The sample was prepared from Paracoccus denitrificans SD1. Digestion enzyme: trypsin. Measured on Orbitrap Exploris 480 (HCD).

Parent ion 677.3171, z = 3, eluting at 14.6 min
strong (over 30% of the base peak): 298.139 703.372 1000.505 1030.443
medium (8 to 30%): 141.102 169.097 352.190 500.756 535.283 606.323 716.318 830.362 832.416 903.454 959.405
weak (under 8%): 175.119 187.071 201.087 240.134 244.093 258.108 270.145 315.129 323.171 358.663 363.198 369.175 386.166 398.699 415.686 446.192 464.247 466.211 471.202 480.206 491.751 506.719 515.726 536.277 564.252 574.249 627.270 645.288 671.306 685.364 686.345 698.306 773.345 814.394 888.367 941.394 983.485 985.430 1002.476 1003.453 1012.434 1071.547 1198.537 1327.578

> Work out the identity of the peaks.
- 141.102: internal AP-CO
- 169.097: internal AP
- 175.119: y1
- 187.071: internal GE
- 201.087: internal EA
- 240.134: internal APA
- 244.093: internal N[Deamidated]GA
- 258.108: internal GEA
- 298.139: internal EAP
- 315.129: internal N[Deamidated]GAA
- 352.190: y7++
- 358.663: b8++
- 363.198: y3
- 369.175: internal EAPA
- 415.686: b10++
- 446.192: b4
- 464.247: y4
- 471.202: b11-H2O++
- 480.206: b11++
- 491.751: y10-H2O++
- 500.756: y10++
- 506.719: b12-H2O++
- 515.726: b12++
- 535.283: y5
- 536.277: y11++
- 564.252: b13++
- 574.249: b6
- 606.323: y6
- 627.270: b7-H2O
- 645.288: b7
- 685.364: y7-H2O
- 686.345: y7-NH3
- 698.306: b8-H2O
- 703.372: y7
- 716.318: b8
- 773.345: b9
- 830.362: b10
- 832.416: y8
- 903.454: y9
- 941.394: b11-H2O
- 959.405: b11
- 983.485: y10-NH3
- 1000.505: y10
- 1012.434: b12-H2O
- 1030.443: b12
- 1071.547: y11
- 1198.537: b14
- 1327.578: b15

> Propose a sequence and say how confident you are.
KSDN[Deamidated]GAAAGGEAPAEPAATTSR, 95%

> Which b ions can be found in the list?
b4, b6, b7, b8, b9, b10, b11, b12, b13, b14 and b15.